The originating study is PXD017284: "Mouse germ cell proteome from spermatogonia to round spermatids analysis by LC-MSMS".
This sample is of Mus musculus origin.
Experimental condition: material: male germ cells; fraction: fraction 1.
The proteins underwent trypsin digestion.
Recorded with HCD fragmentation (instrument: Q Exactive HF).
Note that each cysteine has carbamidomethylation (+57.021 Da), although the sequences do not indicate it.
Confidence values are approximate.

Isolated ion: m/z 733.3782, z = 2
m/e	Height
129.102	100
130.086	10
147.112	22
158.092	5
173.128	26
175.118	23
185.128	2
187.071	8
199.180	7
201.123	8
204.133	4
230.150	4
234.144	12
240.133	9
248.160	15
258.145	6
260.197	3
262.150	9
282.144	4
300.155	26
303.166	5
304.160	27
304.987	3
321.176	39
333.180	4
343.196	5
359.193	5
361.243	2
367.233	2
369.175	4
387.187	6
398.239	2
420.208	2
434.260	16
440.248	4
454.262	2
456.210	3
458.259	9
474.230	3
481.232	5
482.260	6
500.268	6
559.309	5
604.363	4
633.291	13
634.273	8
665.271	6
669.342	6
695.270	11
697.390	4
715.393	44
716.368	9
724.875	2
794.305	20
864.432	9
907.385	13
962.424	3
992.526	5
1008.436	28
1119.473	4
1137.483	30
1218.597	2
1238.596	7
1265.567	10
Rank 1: KVDMKEESSALTK (90%)
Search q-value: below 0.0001
From protein: Proliferation marker protein Ki-67 (Mki67, E9PVX6)
Position in protein: 1022-1034
Organism: Mus musculus
Order not shown by the fragments: E6-A10
Identified fragments: 129.10 y1-H2O | 147.11 y1 | 248.16 y2 | 130.09 y1-NH3 | 864.43 y8 | 1238.60 y11 | 669.34 y12++ | 359.19 y7-H2O++ | 992.53 y9 | 343.20 b3 | 230.15 y2-H2O | 474.23 b4 | 1218.60 b11 | 724.88 parent-NH3++ | 361.24 y3